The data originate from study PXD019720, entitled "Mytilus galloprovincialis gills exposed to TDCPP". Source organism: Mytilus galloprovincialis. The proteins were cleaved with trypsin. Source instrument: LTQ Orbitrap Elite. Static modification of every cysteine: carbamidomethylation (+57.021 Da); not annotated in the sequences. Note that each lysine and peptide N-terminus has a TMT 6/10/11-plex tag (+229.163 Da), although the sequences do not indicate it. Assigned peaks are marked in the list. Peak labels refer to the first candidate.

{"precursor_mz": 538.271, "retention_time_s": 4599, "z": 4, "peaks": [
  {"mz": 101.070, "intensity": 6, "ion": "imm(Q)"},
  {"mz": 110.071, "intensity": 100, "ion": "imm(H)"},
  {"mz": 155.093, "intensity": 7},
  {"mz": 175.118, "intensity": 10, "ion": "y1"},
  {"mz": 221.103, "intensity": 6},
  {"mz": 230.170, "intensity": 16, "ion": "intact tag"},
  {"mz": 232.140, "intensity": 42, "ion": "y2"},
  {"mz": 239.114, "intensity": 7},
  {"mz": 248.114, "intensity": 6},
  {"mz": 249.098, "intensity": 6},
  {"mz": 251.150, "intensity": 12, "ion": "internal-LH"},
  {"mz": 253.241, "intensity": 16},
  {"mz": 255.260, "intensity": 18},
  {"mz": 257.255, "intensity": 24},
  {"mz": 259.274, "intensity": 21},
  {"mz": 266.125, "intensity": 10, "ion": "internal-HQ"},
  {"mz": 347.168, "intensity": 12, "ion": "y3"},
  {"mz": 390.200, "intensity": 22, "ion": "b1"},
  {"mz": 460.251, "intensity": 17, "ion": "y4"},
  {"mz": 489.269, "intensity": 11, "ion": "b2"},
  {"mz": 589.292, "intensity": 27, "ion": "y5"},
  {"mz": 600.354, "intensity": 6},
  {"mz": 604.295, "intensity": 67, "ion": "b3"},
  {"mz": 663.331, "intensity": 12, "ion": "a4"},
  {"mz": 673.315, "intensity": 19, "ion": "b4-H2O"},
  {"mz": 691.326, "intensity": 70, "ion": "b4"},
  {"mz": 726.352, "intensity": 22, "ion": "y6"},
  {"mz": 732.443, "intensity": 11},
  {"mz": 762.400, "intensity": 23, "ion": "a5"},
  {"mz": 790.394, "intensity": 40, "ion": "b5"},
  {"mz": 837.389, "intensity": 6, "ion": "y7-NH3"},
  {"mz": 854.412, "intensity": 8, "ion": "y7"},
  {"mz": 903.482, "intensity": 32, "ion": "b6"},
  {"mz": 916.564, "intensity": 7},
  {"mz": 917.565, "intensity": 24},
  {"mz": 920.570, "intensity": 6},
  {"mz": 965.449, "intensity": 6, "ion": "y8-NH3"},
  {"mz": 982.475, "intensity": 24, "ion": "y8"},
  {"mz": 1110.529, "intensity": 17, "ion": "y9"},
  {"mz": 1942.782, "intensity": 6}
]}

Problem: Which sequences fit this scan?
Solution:
1) CVDSVLHQQQHEIDGR, 99%

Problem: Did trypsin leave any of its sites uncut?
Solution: No.

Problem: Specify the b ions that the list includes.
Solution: b1, b2, b3, b4, b5 and b6.

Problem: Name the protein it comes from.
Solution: RNA-binding protein Musashi (MGAL_10B071074, A0A8B6E2E1), residues 62 to 77.

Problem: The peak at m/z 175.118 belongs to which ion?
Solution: m/z 175.118 is y1: the last residue (R), charge 1+.